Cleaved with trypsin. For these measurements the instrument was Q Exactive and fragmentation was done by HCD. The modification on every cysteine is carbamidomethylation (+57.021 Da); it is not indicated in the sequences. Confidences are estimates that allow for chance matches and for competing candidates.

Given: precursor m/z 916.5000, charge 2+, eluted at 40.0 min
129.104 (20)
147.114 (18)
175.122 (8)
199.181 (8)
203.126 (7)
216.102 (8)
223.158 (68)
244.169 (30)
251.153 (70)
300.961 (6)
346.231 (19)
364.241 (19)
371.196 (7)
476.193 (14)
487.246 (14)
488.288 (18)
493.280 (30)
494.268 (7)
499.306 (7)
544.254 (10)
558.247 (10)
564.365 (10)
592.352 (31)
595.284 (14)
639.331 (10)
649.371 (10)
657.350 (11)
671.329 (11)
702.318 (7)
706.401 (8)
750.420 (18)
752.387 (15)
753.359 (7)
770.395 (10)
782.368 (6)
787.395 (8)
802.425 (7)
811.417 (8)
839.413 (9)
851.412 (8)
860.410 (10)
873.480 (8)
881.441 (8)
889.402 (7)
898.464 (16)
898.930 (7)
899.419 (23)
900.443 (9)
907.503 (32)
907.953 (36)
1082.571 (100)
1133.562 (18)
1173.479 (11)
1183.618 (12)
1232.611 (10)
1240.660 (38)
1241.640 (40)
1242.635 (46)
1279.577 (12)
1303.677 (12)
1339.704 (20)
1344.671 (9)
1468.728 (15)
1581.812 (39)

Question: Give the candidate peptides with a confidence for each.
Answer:
#1 HIIEVGTPPTGNQPFPK, high

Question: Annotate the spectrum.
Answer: 147.114 y1+ +K | 244.169 y2+ +P | 488.288 y4+ +PF | 787.395 y7+ +GNQ | 1082.571 y10+ +PPT | 1183.618 y11+ +T | 1240.660 y12+ +G | 1339.704 y13+ +V | 1468.728 y14+ +E | 1581.812 y15+ +I | 251.153 b2+ +HI | 364.241 b3+ +I | 493.280 b4+ +E | 592.352 b5+ +V | 649.371 b6+ +G | 750.420 b7+ +T | 1344.671 b13+ | 129.104 y1-H2O+ | 770.395 y7-NH3+ | 346.231 b3-H2O+ | 223.158 a2+ | 907.503 parent-H2O++ | 595.284 PPTGNQ internal

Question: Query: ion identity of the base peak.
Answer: m/z: 1082.571 | Ion: y10+ | Description: the last 10 residues (PPTGNQPFPK), charge 1+

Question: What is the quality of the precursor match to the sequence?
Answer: The m/z calculates to 916.4887, so the error is +12.3 ppm.

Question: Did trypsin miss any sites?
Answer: No, none.

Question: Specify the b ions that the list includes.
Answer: b2, b3, b4, b5, b6, b7 and b13.